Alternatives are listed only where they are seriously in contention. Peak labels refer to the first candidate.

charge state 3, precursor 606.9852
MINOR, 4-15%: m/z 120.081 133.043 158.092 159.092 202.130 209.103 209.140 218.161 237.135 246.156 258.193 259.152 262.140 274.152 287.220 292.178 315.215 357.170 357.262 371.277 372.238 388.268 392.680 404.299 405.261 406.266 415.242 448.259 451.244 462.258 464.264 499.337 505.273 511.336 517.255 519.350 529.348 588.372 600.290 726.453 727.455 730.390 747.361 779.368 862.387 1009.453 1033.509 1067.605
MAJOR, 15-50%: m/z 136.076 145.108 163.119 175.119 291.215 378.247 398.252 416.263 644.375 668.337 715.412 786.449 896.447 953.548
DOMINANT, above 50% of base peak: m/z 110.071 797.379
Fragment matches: y(1)+ +R 175.119, y(2)+ +A 246.156, y(5)+ +STA 505.273, y(6)+ +Y 668.337, y(7)+ +E 797.379, y(8)+ +V 896.447, y(9)+ +H 1033.509, y(9)++ 517.255, b(1)+ +[+144.1021]-G 202.130, b(2)+ +I 315.215, b(3)+ +T 416.263, b(4)+ +I 529.348, b(5)+ +N[+0.9840] 644.375, b(6)+ +A 715.412, b(7)+ +A 786.449, b(8)++ +H 462.258, y(1)-NH3+ 158.092, y(7)-H2O+ 779.368, b(3)-H2O+ 398.252, b(4)-H2O+ 511.336, a(2)+ 287.220, a(3)+ 388.268, internal AH 209.103, internal HV-CO 209.140, internal HV 237.135, immonium H 110.071, immonium Y 136.076, intact tag 145.108
ID: [+144.1021]-GITIN[+0.9840]AAHVEYSTAAR
Match confidence: 99%
Modified residues: an iTRAQ 4-plex tag on the N-terminus and deamidation on N5
Molecular formula: C76[13C]3H127N22[15N]O26
Theoretical neutral mass: 1817.9394 Da
Bond coverage: 13 of 15
Protein's organism: Mus musculus
Residues whose order the peaks leave open: S12-A14

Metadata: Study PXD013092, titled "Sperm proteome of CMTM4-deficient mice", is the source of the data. The sample was sourced from Mus musculus. Recorded for this sample: material: sperm; itraq mix: Cmtm4 knockout and wild type. Digestion of the proteins employed trypsin. Measured on Q Exactive.